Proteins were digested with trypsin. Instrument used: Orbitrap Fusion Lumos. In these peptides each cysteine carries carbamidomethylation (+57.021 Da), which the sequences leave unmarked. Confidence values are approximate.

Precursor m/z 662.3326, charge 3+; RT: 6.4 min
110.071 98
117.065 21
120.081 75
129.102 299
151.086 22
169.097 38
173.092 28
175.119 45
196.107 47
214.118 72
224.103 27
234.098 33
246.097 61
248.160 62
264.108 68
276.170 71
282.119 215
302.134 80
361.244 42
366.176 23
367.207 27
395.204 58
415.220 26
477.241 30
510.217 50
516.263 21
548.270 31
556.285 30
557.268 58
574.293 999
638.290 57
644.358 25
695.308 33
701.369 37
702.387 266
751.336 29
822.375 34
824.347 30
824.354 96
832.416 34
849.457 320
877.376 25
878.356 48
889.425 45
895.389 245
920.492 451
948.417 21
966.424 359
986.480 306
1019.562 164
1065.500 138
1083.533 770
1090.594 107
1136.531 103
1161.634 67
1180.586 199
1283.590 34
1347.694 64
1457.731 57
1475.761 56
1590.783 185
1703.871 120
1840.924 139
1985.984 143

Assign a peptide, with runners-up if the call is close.
GSHLDQGEAAVAFKPTSNR
Probability correct: 99%
Other possibilities: none in contention

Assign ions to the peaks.
110.071 = immonium H, 117.065 = a2, 120.081 = immonium F, 175.119 = y1, 264.108 = b3-H2O, 276.170 = int. FK, 282.119 = b3, 366.176 = int. HLD, 367.207 = a4, 395.204 = b4, 477.241 = y4, 556.285 = y5-H2O, 557.268 = y5-NH3, 574.293 = y5, 638.290 = b6, 695.308 = b7, 702.387 = y6, 824.354 = b8, 849.457 = y7, 877.376 = b9-H2O, 878.356 = b9-NH3, 895.389 = b9, 920.492 = y8, 948.417 = b10-H2O, 966.424 = b10, 1019.562 = y9, 1065.500 = b11, 1090.594 = y10, 1136.531 = b12, 1161.634 = y11, 1283.590 = b13, 1347.694 = y13, 1475.761 = y14, 1590.783 = y15, 1703.871 = y16, 1840.924 = y17

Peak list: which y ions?
y1, y4, y5, y6, y7, y8, y9, y10, y11, y13, y14, y15, y16 and y17.